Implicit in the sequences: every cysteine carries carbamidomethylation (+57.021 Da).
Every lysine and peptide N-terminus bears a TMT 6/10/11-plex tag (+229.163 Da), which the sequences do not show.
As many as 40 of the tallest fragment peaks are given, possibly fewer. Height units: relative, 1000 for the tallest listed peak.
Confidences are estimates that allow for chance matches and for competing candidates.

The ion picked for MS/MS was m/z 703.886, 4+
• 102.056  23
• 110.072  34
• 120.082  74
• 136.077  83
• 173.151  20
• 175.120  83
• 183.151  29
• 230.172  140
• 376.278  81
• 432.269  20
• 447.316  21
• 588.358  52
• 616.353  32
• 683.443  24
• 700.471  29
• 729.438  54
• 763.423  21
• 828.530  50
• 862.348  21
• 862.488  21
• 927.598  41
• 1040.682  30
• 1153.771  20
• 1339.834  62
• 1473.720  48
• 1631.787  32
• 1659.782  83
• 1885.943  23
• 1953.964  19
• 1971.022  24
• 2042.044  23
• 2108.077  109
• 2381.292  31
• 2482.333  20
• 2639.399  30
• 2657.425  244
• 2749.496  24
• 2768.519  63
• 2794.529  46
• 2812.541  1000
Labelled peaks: 175.12: y(1), 700.47: y(4), 828.53: y(6), 927.60: y(7), 1040.68: y(8), 1153.77: y(9), 1339.83: y(11), 1971.02: y(16), 2381.29: y(20), 2482.33: y(21), 432.27: b(2), 616.35: b(4), 729.44: b(5), 1473.72: b(11), 1659.78: b(13), 1885.94: b(15), 2042.04: b(17), 683.44: y(4)-NH3, 588.36: a(4), 1631.79: a(13), 2812.54: precursor, 102.06: immonium E, 136.08: immonium Y, 230.17: tag ion
Ranked matches:
1) TTPSIIAYMEDGEILVGAPAKR + a sodium ion in place of a proton (+21.982 Da) (site open) | very likely
From protein: Chaperone protein DnaK (dnaK, Q0K757)
Protein's organism: Cupriavidus necator

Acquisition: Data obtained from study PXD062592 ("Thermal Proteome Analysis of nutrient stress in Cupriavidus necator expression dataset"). The analysed material came from Cupriavidus necator H16. Sample conditions: strain: H16; material: cells. Digest: trypsin. The experiment used Q Exactive as its mass spectrometer. Fragment m/z values are singly charged equivalents where a charge could be assigned, and as recorded otherwise.